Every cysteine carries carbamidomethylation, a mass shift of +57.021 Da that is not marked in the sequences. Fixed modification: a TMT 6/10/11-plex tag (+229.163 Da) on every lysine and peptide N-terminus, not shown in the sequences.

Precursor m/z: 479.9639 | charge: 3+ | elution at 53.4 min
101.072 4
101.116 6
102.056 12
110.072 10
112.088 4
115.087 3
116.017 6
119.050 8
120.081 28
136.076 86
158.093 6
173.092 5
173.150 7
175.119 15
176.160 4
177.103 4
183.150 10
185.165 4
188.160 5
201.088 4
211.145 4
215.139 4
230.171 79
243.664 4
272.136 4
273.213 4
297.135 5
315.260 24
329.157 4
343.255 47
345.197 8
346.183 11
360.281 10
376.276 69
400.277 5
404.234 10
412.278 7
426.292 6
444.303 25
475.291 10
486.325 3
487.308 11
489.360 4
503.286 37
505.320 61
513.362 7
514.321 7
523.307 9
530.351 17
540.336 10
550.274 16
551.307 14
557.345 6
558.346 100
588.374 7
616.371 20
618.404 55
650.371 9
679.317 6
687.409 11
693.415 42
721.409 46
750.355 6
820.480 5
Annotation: 558.346 b3, 136.076 Y immonium, 230.171 intact tag, 376.276 y1, 505.320 y2, 618.404 y3, 343.255 b1, 721.409 b4, 693.415 a4, 444.303 b2, 315.260 a1, 530.351 a3, 102.056 E immonium, 487.308 y2-H2O, 540.336 b3-H2O, 426.292 b2-H2O, 820.480 b5
Peptide matches:
#1 ITNYVIEK [50%]
#2 ITNYVLEK [50%]
I/L variants: identical fragment masses.
Neutral mass: 1436.870 Da
Likely also present: LCLAAEGFGNR (3+, m/z 479.59): 175.119 y1, 346.183 y3, 503.286 b2, 550.274 y5, 616.371 b3, 679.317 y6, 687.409 b4, 750.355 y7

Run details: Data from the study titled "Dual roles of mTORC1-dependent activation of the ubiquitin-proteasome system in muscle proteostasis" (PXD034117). The sample analysed here came from Mus musculus. The sample: material: skeletal muscle. Enzyme: trypsin. MS instrument: Q Exactive HF.